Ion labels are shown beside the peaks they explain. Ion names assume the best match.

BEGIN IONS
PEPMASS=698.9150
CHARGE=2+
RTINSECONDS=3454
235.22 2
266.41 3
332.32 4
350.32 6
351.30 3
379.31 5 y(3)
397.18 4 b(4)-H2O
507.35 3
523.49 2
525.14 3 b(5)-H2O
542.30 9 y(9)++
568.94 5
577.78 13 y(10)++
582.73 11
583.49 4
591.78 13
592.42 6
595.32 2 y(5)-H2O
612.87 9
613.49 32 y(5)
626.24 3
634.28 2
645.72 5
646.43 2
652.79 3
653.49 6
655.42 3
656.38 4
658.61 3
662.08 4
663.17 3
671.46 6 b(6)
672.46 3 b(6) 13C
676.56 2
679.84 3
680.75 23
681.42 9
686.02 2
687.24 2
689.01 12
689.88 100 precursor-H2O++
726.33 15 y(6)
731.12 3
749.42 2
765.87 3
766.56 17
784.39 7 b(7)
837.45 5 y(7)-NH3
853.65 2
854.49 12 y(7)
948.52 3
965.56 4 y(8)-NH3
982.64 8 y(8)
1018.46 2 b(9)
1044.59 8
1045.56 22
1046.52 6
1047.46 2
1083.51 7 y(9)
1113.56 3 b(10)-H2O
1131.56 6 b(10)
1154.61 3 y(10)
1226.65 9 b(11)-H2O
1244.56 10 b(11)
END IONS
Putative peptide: ELATQQLPHLLK(+6.02), 99%
Elemental formula: C57[13C]6H107N17O18
Mass error: -1.9 ppm
Bonds covered: 9 of 11
Protein match: Protein S100-A13 (S100a13, P97352)
Position in protein: 40-51
Order taken from the database: E1-L2, P8-H9

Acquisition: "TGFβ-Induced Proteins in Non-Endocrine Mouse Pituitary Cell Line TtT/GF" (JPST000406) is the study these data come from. The sample comes from Mus musculus. Sample details: strain: TtT/GF; material: cultured cells; silac mix: vehicle (light) and SB431542 TGFβ receptor I inhibitor (heavy); fraction: fraction 15. Cleaved with trypsin. Measurements were performed with LTQ Orbitrap as the instrument. Fragment masses are of low resolution, good to about 0.5 m/z.